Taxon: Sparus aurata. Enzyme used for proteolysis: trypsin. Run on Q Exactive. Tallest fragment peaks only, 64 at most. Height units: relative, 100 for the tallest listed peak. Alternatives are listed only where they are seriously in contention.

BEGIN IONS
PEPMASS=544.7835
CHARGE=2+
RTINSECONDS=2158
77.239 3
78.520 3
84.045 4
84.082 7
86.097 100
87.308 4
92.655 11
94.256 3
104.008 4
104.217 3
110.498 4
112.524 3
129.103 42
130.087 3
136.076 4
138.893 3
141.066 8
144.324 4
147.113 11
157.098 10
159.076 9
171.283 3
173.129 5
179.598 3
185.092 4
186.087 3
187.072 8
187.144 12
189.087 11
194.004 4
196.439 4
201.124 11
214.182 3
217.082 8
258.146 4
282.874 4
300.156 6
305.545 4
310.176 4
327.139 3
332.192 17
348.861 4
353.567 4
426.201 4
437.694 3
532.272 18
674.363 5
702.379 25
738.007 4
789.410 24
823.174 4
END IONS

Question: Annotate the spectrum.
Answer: {"L/I immonium": 86.097, "y1-H2O": 129.103, "y7": 702.379, "y8": 789.410, "y5": 532.272, "y3": 332.192, "int. LS": 201.124, "y1": 147.113, "a2": 159.076, "b2": 187.072, "K-NH3 immonium": 84.082, "b3": 300.156, "int. LS-CO": 173.129, "E-H2O immonium": 84.045, "y2-NH3": 258.146, "b5-H2O": 426.201, "y1-NH3": 130.087, "int. GQ": 186.087}

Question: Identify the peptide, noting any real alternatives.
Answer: ADLSGIAEGQK (confidence 0.99)